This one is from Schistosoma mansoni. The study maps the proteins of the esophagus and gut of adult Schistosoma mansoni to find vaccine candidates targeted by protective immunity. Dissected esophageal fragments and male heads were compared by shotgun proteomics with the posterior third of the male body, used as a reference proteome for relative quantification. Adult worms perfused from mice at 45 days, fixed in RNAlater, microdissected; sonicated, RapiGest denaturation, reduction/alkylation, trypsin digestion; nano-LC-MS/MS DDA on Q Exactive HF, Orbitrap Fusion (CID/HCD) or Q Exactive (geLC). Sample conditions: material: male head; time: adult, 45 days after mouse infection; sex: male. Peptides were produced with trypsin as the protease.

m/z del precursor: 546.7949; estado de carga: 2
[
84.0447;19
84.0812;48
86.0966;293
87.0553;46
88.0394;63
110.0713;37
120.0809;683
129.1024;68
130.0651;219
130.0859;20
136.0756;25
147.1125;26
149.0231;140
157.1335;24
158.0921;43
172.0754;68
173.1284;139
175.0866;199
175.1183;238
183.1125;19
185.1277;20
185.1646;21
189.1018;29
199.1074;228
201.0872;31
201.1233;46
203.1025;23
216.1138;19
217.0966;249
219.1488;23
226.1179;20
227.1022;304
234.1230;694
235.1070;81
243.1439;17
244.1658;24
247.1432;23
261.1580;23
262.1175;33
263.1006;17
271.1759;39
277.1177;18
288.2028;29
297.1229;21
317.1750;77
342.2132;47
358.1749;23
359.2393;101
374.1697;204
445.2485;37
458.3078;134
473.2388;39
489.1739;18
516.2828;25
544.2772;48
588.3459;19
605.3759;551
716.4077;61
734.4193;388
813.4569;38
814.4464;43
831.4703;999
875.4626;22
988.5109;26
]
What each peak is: 831.47 [y7]; 234.12 [a2]; 120.08 [imm(F)]; 605.38 [y5]; 734.42 [y6]; 227.10 [internal PE]; 86.10 [imm(L/I)]; 175.12 [y1]; 199.11 [internal PE-CO]; 374.17 [internal FPE]; 458.31 [y4]; 359.24 [y3]; 716.41 [y6-H2O]; 544.28 [internal PEFVA]; 342.21 [y3-NH3]; 87.06 [a1]; 814.45 [y7-NH3]; 158.09 [y1-NH3]; 271.18 [y2-NH3]; 473.24 [internal PEFV]; 813.46 [y7-H2O]; 262.12 [b2]; 288.20 [y2]; 157.13 [internal AL-CO]; 247.14 [internal FV]; 219.15 [internal FV-CO]; 185.13 [internal AL]; 84.04 [imm(E-H2O)]; 588.35 [y5-NH3]; 277.12 [internal EF]
Rank 1: NFPEFVALR
Confidence in the match: almost certain, 99%
Other candidates: -
Formula: C52H77N13O13; Monoisotopic mass: 1091.5764 Da; Precursor mass error: -1.0 ppm; Matched intensity: 74%; Bond coverage: 7 of 8; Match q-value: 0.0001; Protein: H(+)-transporting two-sector ATPase (A0A3Q0KP48); Protein positions: 470-478; Organism: Schistosoma mansoni; Neutral mass: 1091.575 Da; Order not fixed by the main ion series: N1-F2